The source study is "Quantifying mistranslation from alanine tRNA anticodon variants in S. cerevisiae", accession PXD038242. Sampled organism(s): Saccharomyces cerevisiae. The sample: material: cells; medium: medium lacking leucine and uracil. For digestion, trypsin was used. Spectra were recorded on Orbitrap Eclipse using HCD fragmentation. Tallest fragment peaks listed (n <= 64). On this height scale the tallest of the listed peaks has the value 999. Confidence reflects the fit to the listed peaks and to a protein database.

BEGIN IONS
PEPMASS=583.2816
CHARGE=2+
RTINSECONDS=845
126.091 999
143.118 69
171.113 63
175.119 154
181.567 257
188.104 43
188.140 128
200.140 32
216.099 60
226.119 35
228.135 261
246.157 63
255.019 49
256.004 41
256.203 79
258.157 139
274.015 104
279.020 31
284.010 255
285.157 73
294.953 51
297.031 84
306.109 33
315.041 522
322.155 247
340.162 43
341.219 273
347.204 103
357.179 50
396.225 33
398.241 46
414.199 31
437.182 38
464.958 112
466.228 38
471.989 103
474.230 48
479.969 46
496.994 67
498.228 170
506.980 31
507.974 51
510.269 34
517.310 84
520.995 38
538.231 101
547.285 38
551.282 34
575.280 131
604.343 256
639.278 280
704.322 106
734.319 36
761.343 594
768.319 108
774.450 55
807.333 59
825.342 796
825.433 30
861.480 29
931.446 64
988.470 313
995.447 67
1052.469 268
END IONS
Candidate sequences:
  IGK(+42.01)GETTDM(+15.99)R [very strong, 99%]
Chemical formula: C46H80N14O19S | Monoisotopic mass: 1164.5445 Da | Share of listed intensity explained: 62% | Source protein: Transcription initiation factor IIB (SUA7, P29055) | Order not fixed by the main ion series: none
Peak labels: 126.091 = immonium K(ac)-NH3; 143.118 = a2; 171.113 = b2; 175.119 = y1; 258.157 = y2-CH4SO; 285.157 = internal GK(+42.01)G; 322.155 = y2; 341.219 = b3; 357.179 = internal K(+42.01)GE; 398.241 = b4; 414.199 = internal GK(+42.01)GE; 437.182 = y3; 466.228 = y8-CH4SO²⁺; 474.230 = y4-CH4SO; 498.228 = y8²⁺; 538.231 = y4; 551.282 = precursor-CH4SO²⁺; 575.280 = y5-CH4SO; 639.278 = y5; 704.322 = y6-CH4SO; 761.343 = y7-CH4SO; 768.319 = y6; 807.333 = y7-H2O; 825.342 = y7; 931.446 = y8-CH4SO; 988.470 = y9-CH4SO; 995.447 = y8; 1052.469 = y9